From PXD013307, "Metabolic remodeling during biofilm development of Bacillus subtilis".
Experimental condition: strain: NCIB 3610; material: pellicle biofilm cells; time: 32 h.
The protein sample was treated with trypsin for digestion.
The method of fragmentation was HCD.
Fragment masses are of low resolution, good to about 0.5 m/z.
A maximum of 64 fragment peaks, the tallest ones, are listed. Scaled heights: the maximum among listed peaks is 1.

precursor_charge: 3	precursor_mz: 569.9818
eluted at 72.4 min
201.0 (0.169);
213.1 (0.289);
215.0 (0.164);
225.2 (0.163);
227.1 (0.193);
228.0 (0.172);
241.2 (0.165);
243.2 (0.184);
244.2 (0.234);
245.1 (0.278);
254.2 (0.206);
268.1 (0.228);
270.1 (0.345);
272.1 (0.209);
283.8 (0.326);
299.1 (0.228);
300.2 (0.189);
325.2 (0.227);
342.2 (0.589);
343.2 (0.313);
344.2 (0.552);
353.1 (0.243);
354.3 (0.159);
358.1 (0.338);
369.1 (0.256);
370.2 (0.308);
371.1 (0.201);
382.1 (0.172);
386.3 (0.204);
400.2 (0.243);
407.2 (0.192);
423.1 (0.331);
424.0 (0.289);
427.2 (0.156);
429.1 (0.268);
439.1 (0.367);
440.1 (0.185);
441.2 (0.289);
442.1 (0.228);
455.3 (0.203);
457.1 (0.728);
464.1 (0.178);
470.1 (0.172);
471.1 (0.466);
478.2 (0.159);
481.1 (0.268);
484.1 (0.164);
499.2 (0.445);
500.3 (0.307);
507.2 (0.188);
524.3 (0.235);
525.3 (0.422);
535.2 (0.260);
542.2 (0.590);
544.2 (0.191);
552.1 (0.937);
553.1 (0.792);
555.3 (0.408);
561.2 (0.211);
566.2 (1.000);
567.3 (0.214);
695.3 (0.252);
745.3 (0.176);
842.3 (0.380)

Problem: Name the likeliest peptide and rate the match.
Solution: {"MVGVLVPGLFEPFFR": "near certain"}

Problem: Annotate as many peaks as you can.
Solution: 566.2 y4; 555.3 y9^2+; 842.3 y6; 283.8 y4^2+; 213.1 b2-18; 369.1 b4-18; 695.3 y5; 567.3 y4 isotope; 507.2 b10^2+ or y8^2+; 478.2 y7^2+

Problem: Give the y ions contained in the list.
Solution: y4, y5, y6, y7 and y9.

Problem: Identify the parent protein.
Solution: Quercetin 2,3-dioxygenase (qdoI, P42106), residues 286 to 300.

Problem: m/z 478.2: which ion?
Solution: m/z 478.2 is due to y7^2+, that is, the last 7 residues (LFEPFFR), charge 2+.

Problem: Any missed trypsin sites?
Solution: None present.